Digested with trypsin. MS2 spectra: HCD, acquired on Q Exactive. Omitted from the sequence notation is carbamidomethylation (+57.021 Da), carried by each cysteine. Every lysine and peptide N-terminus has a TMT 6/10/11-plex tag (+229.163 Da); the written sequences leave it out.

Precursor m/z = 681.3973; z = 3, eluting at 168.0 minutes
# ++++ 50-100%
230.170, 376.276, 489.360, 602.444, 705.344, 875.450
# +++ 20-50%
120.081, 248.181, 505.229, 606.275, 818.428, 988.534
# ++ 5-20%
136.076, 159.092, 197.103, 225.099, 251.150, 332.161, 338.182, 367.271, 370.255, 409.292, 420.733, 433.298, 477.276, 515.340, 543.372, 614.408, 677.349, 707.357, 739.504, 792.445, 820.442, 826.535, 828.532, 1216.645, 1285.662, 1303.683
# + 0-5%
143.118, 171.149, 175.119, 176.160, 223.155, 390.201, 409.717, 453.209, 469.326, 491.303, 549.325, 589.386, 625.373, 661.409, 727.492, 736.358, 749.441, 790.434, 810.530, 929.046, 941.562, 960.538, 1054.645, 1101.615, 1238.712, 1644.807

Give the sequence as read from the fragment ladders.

Precursor: m/z 681.3973; charge: 3+; neutral mass: 2041.170 Da.

y ladder as read from the C-terminus, with water plus a proton (19.018) as the base:
y1 376.276: +357.258 = K(+229.16)
y2 489.360: +113.084 = L/I
y3 602.444: +113.084 = L/I
y4 739.504: +137.060 = H
y5 826.535: +87.031 = S
y6 941.562: +115.027 = D
y7 1054.645: +113.083 = L/I
Gap between the last y ion and the whole peptide (MH+): 987.53 = a gap that this step does not resolve

b ions: N-terminus first, starting mass one proton (1.007):
b1 390.201: +389.194 = C(+57.02) with the terminal +229.16
b2 505.229: +115.028 = D
b3 606.275: +101.046 = T
b4 705.344: +99.069 = V
b5 818.428: +113.084 = L/I
b6 875.450: +57.022 = G
b7 988.534: +113.084 = L/I
b8 1101.615: +113.081 = L/I
b9 1216.645: +115.030 = D
b10 1303.683: +87.038 = S

So the match is CDTVLGLLDSHLIK, and its mass works out to 2041.165 Da. Note that the steps do not separate L from I.

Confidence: 99%
Annotated peaks:
  197.103 internal-SH-CO
  223.155 internal-HL-CO
  225.099 internal-SH
  230.170 tag ion
  251.150 internal-HL
  338.182 internal-SHL
  370.255 y4 2+
  376.276 y1
  390.201 b1
  453.209 internal-LDSH
  489.360 y2
  505.229 b2
  602.444 y3
  606.275 b3
  677.349 a4
  705.344 b4
  739.504 y4
  790.434 a5
  818.428 b5
  826.535 y5
  875.450 b6
  941.562 y6
  960.538 a7
  988.534 b7
  1054.645 y7
  1101.615 b8
  1216.645 b9
  1285.662 b10-H2O
  1303.683 b10